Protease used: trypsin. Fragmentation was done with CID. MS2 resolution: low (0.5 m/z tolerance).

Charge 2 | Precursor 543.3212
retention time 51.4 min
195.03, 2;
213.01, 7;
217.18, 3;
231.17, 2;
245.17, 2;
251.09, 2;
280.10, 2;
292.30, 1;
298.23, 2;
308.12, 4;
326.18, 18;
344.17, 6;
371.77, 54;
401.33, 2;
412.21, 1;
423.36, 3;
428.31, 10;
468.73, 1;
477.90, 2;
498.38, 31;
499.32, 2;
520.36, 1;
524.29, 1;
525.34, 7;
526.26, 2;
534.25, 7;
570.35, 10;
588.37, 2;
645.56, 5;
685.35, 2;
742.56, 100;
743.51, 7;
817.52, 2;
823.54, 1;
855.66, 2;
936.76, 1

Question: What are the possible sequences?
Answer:
  ETIPFPRLL - near certain

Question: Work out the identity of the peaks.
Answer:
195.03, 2 [?];
213.01, 7 [b2-H2O];
217.18, 3 [?];
231.17, 2 [b2];
245.17, 2 [?];
251.09, 2 [?];
280.10, 2 [?];
292.30, 1 [?];
298.23, 2 [?];
308.12, 4 [?];
326.18, 18 [b3-H2O];
344.17, 6 [b3];
371.77, 54 [y6++];
401.33, 2 [?];
412.21, 1 [?];
423.36, 3 [b4-H2O];
428.31, 10 [y7++];
468.73, 1 [?];
477.90, 2 [?];
498.38, 31 [y4];
499.32, 2 [y4 M+1];
520.36, 1 [?];
524.29, 1 [?];
525.34, 7 [?];
526.26, 2 [?];
534.25, 7 [precursor-H2O++];
570.35, 10 [b5-H2O];
588.37, 2 [?];
645.56, 5 [y5];
685.35, 2 [?];
742.56, 100 [y6];
743.51, 7 [y6 M+1];
817.52, 2 [?];
823.54, 1 [?];
855.66, 2 [y7];
936.76, 1 [?]

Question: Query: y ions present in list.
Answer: y4, y5, y6 and y7.

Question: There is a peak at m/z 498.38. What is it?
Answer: The signal at m/z 498.38 corresponds to y4, namely the last 4 residues (PRLL), charge 1+.